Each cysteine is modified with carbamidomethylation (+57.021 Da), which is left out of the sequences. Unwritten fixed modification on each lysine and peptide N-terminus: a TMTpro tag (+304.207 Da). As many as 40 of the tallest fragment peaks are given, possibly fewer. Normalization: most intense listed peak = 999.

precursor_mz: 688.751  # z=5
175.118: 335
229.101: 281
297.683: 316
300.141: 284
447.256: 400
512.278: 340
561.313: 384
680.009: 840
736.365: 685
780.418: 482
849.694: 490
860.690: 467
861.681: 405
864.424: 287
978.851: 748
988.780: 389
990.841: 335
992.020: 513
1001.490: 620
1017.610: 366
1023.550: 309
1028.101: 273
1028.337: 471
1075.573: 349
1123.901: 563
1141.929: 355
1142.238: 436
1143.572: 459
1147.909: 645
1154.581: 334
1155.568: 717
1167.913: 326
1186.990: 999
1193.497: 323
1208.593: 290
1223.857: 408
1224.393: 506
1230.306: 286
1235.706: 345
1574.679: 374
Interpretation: AFADALEVIPMALSENSGMNPIQTMTEVR (confidence 0.60); something else (confidence 0.40)
Neutral mass: 3438.719 Da
Interpreted peaks:
- y1, 175.118
- y6, 736.365
- y7, 864.424
- b5, 780.418
- precursor(4+), 860.690

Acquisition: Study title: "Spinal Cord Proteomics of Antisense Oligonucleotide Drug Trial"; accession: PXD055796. Sample: Homo sapiens. Cleaved with trypsin. Fragment spectra were generated by HCD and measured on Orbitrap Astral.